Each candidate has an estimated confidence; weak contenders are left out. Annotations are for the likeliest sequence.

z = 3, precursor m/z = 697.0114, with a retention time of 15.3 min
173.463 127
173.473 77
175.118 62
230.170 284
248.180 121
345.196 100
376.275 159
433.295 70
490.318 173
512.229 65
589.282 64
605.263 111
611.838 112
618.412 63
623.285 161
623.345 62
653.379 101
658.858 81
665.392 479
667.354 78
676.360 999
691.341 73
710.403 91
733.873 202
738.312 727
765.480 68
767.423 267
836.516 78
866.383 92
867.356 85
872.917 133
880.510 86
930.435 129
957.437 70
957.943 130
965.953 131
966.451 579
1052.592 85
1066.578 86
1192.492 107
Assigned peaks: 230.17 (whole tag), 345.20 (b1), 376.28 (y1), 433.30 (y2), 490.32 (y3), 512.23 (b6^2), 605.26 (b8^2), 611.84 (y10^2), 623.29 (b3), 653.38 (y4), 667.35 (y11-18^2), 676.36 (y11^2), 691.34 (precursor-17^3), 710.40 (y5), 733.87 (y12^2), 738.31 (b4), 767.42 (y6), 867.36 (b5), 872.92 (y14^2), 880.51 (y7), 1066.58 (y9), 1192.49 (b8-17)
Plausible peptides:
#1 [TMT6plex]-DYDDERGEIGGYGGK[TMT6plex], probability 99%
Chemical formula: C84[13C]8H139N21[15N]2O32; Calculated mass: 2088.0166 Da; Cleavages seen: 12 of 14; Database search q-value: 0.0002; Source protein: Histone-binding protein RBBP4-like N-terminal domain-containing protein (CTHT_0028490, G0S7Q9); Order not fixed by the main ion series: Y2-D3, G7-E8

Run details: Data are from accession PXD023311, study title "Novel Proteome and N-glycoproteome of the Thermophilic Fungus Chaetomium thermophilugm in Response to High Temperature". Sampled organism(s): Thermochaetoides thermophila. Enzyme: trypsin. Instrument used: Q Exactive Plus. Fragmentation used: HCD.